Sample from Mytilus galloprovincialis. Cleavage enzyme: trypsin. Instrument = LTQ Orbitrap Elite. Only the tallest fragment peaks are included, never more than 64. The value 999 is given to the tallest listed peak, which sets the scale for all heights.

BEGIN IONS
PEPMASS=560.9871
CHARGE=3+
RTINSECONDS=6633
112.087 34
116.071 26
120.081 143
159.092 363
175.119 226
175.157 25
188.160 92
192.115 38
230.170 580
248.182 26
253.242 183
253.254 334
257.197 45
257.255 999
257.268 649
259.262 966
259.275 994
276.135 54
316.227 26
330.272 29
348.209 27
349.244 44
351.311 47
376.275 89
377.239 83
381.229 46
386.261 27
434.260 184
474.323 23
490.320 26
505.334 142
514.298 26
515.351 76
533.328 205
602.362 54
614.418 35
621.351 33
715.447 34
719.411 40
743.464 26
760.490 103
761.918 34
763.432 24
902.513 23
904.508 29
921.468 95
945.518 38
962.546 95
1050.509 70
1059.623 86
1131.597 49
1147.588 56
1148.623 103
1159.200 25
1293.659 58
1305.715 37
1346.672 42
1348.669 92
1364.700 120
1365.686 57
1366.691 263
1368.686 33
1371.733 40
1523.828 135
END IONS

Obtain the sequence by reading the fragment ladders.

The precursor has m/z 560.9871 and charge 3+, which gives a neutral mass of 1679.939 Da.

y series from the C-terminal end, starting value H2O + H+ (19.018):
y1 175.119: +156.101 = R
y? 760.490: +585.371 = a gap that this step does not resolve
y? 962.546: +202.056 = maybe D + S; order not shown
y? 1148.623: +186.077 = W
Step from the last y ion to MH+: 532.32 = maybe F + R, after taking off the terminal +229.16; order not shown

b fragments, read from the N-terminus, starting with one proton (1.007):
b1 377.239: +376.232 = F with the terminal +229.16
b2 434.260: +57.021 = G
b3 533.328: +99.068 = V
b4 719.411: +186.083 = W
b6 921.468: +202.057 = maybe D + S; order not shown
b7 1050.509: +129.041 = E
MH+ minus water minus the last b ion: 612.43 = a gap that this step does not resolve

Given the precursor mass, the b ion at 1050.509 and the y ion at 175.119 break bonds that are 456.33 apart: maybe K(+229.16) + V; order not shown

These singly charged ions give only part of the sequence: [+229.1629]-FGVW[gap 202.057]E[gap 456.33]R.

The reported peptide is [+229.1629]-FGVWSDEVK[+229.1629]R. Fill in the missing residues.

202.057 = SD (calculated 202.059)
456.33 = VK[+229.1629] (calculated 456.326)
Peptide mass: 1679.940 Da (calculated).

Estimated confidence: firm
Annotated peaks:
112.09 → Imm-R-NH3
120.08 → Imm-F
159.09 → Imm-W
175.12 → y1+
230.17 → intact tag
316.23 → y3++
349.24 → a1+
377.24 → b1+
434.26 → b2+
505.33 → a3+
515.35 → y2-NH3+
533.33 → b3+
614.42 → y3-NH3+
719.41 → b4+
743.46 → y4-NH3+
760.49 → y4+
921.47 → b6+
945.52 → y6-NH3+
962.55 → y6+
1050.51 → b7+
1131.60 → y7-NH3+
1148.62 → y7+